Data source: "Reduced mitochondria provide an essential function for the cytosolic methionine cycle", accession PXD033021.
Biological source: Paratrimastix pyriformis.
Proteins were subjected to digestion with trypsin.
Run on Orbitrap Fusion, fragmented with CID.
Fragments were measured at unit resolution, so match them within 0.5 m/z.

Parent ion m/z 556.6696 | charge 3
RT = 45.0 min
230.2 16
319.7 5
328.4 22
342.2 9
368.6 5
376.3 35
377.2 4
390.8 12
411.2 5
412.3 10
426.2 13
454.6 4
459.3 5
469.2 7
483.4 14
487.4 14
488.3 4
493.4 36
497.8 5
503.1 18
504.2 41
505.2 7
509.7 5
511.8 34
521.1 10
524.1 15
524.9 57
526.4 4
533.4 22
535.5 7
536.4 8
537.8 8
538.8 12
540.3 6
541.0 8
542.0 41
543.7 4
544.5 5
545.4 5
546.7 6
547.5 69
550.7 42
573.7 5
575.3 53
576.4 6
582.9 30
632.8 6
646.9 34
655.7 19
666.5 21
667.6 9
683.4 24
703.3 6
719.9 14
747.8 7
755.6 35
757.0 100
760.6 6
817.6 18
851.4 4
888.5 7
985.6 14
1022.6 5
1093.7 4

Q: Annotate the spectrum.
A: 342.2 b4²⁺, 376.3 y1, 377.2 y1 M+1, 390.8 b5²⁺, 426.2 b6²⁺, 459.3 a2, 469.2 b2-H2O, 483.4 b8²⁺, 487.4 b2, 488.3 b2 M+1, 493.4 y9²⁺, 504.2 y2, 505.2 y2 M+1, 511.8 b9²⁺, 538.8 b10-NH3²⁺ or b10-H2O²⁺, 547.5 b10²⁺, 550.7 prec-H2O³⁺, 575.3 y3, 576.4 y3 M+1, 582.9 b11²⁺, 646.9 b12²⁺, 666.5 b4-NH3, 667.6 b4-NH3 M+1, 683.4 b4, 703.3 y5, 760.6 y6, 817.6 y7, 851.4 b6, 888.5 y8, 985.6 y9, 1022.6 b9, 1093.7 b10

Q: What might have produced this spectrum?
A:
- [+229.1629]-RTPVPAGGGAAQK[+229.1629] (99%)

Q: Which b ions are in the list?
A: b2, b4, b5, b6, b8, b9, b10, b11 and b12.

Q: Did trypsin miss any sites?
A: Yes: after R1 (1 in all).

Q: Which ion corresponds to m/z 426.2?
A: Assignment for m/z 426.2: b6²⁺, i.e. the first 6 residues (RTPVPA), charge 2+.

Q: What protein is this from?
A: Vacuolar protein sorting-associated protein 4A (PAPYR_3255, A0ABQ8UQ55), residues 79 to 91.